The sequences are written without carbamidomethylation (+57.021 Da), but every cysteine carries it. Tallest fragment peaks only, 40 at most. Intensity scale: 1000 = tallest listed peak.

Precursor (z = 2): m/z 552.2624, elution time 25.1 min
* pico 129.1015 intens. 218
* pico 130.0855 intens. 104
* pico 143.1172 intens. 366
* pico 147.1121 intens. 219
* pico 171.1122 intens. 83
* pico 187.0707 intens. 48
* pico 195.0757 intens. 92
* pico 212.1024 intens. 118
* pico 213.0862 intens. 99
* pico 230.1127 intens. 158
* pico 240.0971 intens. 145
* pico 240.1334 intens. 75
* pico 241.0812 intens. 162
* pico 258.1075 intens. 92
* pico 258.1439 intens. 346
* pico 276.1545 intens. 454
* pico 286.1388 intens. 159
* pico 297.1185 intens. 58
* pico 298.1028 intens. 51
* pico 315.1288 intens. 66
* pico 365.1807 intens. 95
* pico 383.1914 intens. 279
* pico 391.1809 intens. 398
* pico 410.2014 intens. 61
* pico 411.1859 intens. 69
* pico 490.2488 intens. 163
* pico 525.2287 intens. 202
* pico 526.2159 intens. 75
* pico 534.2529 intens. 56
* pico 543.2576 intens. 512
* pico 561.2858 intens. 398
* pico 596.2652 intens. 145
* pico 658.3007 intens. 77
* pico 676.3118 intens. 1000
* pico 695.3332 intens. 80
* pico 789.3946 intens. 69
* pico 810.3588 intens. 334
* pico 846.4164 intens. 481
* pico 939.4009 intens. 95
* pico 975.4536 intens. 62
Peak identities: 147.1121 y1 +K | 276.1545 y2 +E | 391.1809 y3 +D | 490.2488 y4 +V | 561.2858 y5 +A | 676.3118 y6 +D | 789.3946 y7 +I | 846.4164 y8 +G | 975.4536 y9 +E | 258.1075 b2 +QE | 315.1288 b3 +G | 129.1015 y1-H2O | 130.0855 y1-NH3 | 258.1439 y2-H2O | 658.3007 y6-H2O | 240.0971 b2-H2O | 241.0812 b2-NH3 | 297.1185 b3-H2O | 298.1028 b3-NH3 | 410.2014 b4-H2O | 411.1859 b4-NH3 | 525.2287 b5-H2O | 526.2159 b5-NH3 | 596.2652 b6-H2O | 695.3332 b7-H2O | 810.3588 b8-H2O | 939.4009 b9-H2O | 230.1127 a2 | 543.2576 parent-H2O++ | 143.1172 int. GI-CO | 171.1122 int. GI | 187.0707 int. EG | 286.1388 int. GID
Possible sequences:
1) QEGIDAVDEK (confidence 0.99)
Mods: none
Theoretical neutral mass: 1102.5142 Da
Precursor error: -3.6 ppm
Matched intensity: 90%
Backbone bonds with an ion: 9 of 9
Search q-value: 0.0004
Protein's organism: Flavobacterium johnsoniae
Observed mass: 1102.510 Da
Cleavage: one end was not made by the enzyme

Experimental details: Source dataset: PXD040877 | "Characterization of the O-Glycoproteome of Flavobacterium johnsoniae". The biological material was derived from Flavobacterium johnsoniae UW101. Sample conditions: strain: UW101; extract: SDS-PAGE gel bands, trypsin digest. Cleavage enzyme: trypsin. These spectra were measured on Orbitrap Fusion Lumos.